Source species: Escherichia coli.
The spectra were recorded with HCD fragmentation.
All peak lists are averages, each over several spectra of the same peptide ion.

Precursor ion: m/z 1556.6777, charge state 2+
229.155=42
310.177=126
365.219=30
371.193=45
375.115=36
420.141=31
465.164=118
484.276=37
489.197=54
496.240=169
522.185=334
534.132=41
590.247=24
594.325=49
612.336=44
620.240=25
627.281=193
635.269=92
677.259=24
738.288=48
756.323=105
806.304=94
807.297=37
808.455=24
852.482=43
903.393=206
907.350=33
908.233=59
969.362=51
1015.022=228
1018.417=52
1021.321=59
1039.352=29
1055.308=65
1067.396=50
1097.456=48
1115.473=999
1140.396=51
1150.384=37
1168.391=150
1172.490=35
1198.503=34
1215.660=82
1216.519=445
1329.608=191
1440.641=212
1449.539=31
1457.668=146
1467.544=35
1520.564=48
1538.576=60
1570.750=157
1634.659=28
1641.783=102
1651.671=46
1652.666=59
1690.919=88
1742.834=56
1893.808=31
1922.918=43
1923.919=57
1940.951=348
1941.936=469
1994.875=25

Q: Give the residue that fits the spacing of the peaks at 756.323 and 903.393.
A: A difference of 147.070 is observed; it matches phenylalanine (F), residue mass 147.068.

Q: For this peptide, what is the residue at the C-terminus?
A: K = lysine.

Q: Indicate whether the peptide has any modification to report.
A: None to report.

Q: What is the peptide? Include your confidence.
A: CIFCGLCEEACPTTAIQLTPDFEMGEYK (0.99)

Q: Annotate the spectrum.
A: 310.18 -> y2, 371.19 -> int(PTTA), 484.28 -> int(PTTAI), 489.20 -> int(PDFE), 496.24 -> y4, 612.34 -> int(PTTAIQ), 620.24 -> int(PDFEM), 627.28 -> y5, 677.26 -> int(PDFEMG), 756.32 -> y6, 903.39 -> y7, 1018.42 -> y8, 1097.46 -> y9-H2O, 1115.47 -> y9, 1198.50 -> y10-H2O, 1216.52 -> y10, 1329.61 -> y11, 1440.64 -> y12-NH3, 1457.67 -> y12, 1570.75 -> y13, 1641.78 -> y14, 1742.83 -> y15, 1922.92 -> y17-H2O, 1923.92 -> y17-NH3, 1940.95 -> y17, 1941.94 -> y17 M+1

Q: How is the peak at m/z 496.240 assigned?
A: The peak at m/z 496.240 is y4: the last 4 residues (GEYK), charge 1+.

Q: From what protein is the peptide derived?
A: NADH-quinone oxidoreductase subunit I (nuoI, P0AFD6), residues 99 to 126.

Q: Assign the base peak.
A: The ion observed at m/z 1115.473 is y9. It represents the last 9 residues (PDFEMGEYK), charge 1+.

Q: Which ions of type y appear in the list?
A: y2, y4, y5, y6, y7, y8, y9, y10, y11, y12, y13, y14, y15 and y17.